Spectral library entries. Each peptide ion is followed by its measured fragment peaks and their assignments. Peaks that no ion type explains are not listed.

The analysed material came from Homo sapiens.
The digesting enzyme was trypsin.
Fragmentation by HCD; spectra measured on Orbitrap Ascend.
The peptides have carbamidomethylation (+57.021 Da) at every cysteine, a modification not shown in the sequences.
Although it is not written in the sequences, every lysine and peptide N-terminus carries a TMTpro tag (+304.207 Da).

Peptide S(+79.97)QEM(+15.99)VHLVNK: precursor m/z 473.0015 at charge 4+
209.1392	710 <int(VH-CO)>
223.1550	920 <int(HL-CO)>
226.1630	651 <y1 2+>
237.1341	1405 <int(VH)>
251.1498	1350 <int(HL)>
305.2136	7671 <whole tag>
350.2177	1338 <int(VHL)>
384.1692	891 <int(M(+15.99)VH)>
451.3193	7202 <y1>
457.7902	1714 <y5 2+>
497.2532	573 <int(M(+15.99)VHL)>
502.2942	4575 <b2-H3PO4>
507.3246	806 <y6 2+>
507.7528	5356 <b6-H3PO4 2+>
548.3361	1344 <y2-NH3>
564.2942	1953 <b7-H3PO4 2+>
565.3624	10000 <y2>
580.8419	2122 <y7 2+>
613.8279	1082 <b8-H3PO4 2+>
631.3364	1885 <b3-H3PO4>
636.3579	739 <y8-H2O 2+>
645.3634	1499 <y8 2+>
647.4041	740 <y3-NH3>
664.4308	3975 <y3>
777.5145	2061 <y4>
778.3690	839 <b4-H3PO4>
877.4409	1600 <b5-H3PO4>
Match probability: 0.99